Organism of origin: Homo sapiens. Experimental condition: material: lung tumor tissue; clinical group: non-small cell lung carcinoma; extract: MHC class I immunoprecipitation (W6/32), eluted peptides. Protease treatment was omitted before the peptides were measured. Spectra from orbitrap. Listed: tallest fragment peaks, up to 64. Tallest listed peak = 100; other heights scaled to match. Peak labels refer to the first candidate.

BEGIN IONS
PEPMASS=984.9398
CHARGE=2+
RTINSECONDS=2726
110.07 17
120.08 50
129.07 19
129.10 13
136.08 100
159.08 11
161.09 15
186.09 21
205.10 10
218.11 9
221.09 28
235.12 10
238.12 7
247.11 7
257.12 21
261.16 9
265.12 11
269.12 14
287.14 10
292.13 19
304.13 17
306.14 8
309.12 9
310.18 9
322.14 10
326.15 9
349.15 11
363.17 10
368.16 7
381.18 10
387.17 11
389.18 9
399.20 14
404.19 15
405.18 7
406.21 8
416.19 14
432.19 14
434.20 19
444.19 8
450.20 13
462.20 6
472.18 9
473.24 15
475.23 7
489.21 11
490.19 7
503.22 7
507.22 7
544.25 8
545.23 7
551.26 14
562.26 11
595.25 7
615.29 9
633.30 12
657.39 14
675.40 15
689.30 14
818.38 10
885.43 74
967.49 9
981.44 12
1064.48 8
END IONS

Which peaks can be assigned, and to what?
{"120.08": "imm F", "136.08": "imm Y", "159.08": "b2", "161.09": "y2", "218.11": "y3", "257.12": "internal GAQ", "269.12": "internal QGT-H2O", "287.14": "internal QGT", "292.13": "internal YGA", "304.13": "internal TYG-H2O", "306.14": "b3", "322.14": "internal TYG", "349.15": "internal GQY", "363.17": "b4", "381.18": "y4", "404.19": "internal FGAQ", "406.21": "a5", "416.19": "b5-H2O", "434.20": "b5", "450.20": "internal GQYT", "544.25": "b6-H2O", "545.23": "b6-NH3", "562.26": "b6", "615.29": "b7-H2O", "633.30": "b7", "818.38": "b9", "981.44": "b10", "1064.48": "b11-H2O"}

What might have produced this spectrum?
SAFGAQAGQYTYGQGTYGAA [confident]

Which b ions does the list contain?
b2, b3, b4, b5, b6, b7, b9 and b10.

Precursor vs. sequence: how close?
From the calculated m/z, 984.9398, an error of 0.0 ppm follows.

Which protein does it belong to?
Probable ATP-dependent RNA helicase DDX17 (DDX17, Q92841), residues 624 to 643.

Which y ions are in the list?
y2, y3 and y4.